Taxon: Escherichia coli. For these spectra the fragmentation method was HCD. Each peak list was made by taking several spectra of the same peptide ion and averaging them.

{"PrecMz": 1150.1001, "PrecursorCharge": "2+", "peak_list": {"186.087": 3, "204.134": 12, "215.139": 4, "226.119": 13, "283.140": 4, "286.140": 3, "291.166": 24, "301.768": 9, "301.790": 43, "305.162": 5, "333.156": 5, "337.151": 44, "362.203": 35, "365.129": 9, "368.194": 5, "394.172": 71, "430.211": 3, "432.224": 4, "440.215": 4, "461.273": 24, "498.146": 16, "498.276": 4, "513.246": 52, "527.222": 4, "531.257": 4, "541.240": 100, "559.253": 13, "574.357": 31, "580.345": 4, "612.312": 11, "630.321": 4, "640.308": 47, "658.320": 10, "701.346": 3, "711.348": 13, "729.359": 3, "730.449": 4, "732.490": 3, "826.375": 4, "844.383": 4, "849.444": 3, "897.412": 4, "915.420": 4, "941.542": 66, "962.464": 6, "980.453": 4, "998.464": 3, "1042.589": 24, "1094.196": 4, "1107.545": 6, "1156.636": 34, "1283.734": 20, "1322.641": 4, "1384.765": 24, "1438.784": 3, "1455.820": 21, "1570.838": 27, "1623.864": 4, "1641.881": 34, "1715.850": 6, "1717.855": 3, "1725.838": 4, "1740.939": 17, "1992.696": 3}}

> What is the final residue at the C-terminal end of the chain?
Lysine, K.

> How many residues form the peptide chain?
Length: 23 residues.

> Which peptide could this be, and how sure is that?
EPQGFVADATI(+14.02)NTPNGVLVASGK
Confidence: confident

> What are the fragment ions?
204.134 = y2 | 291.166 = y3 | 362.203 = y4 | 461.273 = y5 | 574.357 = y6 | 730.449 = y8 | 941.542 = y10 | 1042.589 = y11 | 1156.636 = y12 | 1283.734 = y13 | 1384.765 = y14 | 1455.820 = y15 | 1570.838 = y16 | 1641.881 = y17 | 1740.939 = y18 | 559.253 = b5 | 658.320 = b6 | 729.359 = b7 | 844.383 = b8 | 915.420 = b9 | 1725.838 = b17 | 1438.784 = y15-NH3 | 1623.864 = y17-H2O | 337.151 = b3-H2O | 394.172 = b4-H2O | 541.240 = b5-H2O | 640.308 = b6-H2O | 711.348 = b7-H2O | 826.375 = b8-H2O | 897.412 = b9-H2O | 998.464 = b10-H2O | 531.257 = a5 | 630.321 = a6 | 186.087 = internal-QG | 226.119 = internal-PQ | 283.140 = internal-PQG | 286.140 = internal-VAD | 333.156 = internal-QGF | 368.194 = internal-PNGV | 430.211 = internal-PQGF | 432.224 = internal-QGFV | 580.345 = internal-PNGVLV

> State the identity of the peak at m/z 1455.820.
What appears at m/z 1455.820 is y15, namely the last 15 residues (ATINTPNGVLVASGK), charge 1+.

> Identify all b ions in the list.
b5, b6, b7, b8, b9 and b17.

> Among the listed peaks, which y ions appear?
y2, y3, y4, y5, y6, y8, y10, y11, y12, y13, y14, y15, y16, y17 and y18.

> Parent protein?
Ribosome-associated inhibitor A (raiA, P0AD49), residues 44 to 66.